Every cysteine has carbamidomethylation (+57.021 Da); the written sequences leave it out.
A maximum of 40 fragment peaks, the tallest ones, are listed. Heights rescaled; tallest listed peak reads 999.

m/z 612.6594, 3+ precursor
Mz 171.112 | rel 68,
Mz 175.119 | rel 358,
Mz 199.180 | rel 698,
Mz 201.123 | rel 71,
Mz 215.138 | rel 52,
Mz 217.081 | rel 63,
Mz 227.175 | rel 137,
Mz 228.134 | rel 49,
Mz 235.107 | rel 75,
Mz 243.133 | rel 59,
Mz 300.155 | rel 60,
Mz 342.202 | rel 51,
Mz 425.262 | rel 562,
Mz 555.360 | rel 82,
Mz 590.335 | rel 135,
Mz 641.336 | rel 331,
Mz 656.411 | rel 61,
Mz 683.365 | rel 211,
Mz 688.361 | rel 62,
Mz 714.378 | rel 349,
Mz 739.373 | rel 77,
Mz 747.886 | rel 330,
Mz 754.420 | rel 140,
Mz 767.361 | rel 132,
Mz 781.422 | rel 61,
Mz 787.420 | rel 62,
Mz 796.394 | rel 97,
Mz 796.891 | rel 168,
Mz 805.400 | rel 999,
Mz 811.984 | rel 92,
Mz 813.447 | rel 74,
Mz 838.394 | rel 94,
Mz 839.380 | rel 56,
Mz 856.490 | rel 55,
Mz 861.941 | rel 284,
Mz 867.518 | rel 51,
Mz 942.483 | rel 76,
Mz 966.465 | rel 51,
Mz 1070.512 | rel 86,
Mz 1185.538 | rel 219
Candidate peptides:
- IIDEGELREQLDHIR [leaning]
- LIDEGELREQLDHIR [doubtful]
I/L variants: identical fragment masses.
Neutral mass: 1834.956 Da
Fragment matches (first sequence):
m/z 175.119: y1
m/z 425.262: y3
m/z 590.335: y9^2
m/z 683.365: y11^2
m/z 747.886: y12^2
m/z 805.400: y13^2
m/z 861.941: y14^2
m/z 227.175: b2
m/z 342.202: b3
m/z 739.373: y12-17^2
m/z 796.394: y13-18^2
m/z 796.891: y13-17^2
m/z 199.180: a2
m/z 215.138: internal EL-28
m/z 243.133: internal EL
m/z 300.155: internal GEL

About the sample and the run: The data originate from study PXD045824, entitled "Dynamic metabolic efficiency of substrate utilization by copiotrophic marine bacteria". The study's record names Alteromonas macleodii and Ruegeria pomeroyi DSS-3. Experimental condition: strain: DSS-3; material: cells; medium: glucose + acetate. Protease for the digest: trypsin. Instrument = Orbitrap Fusion.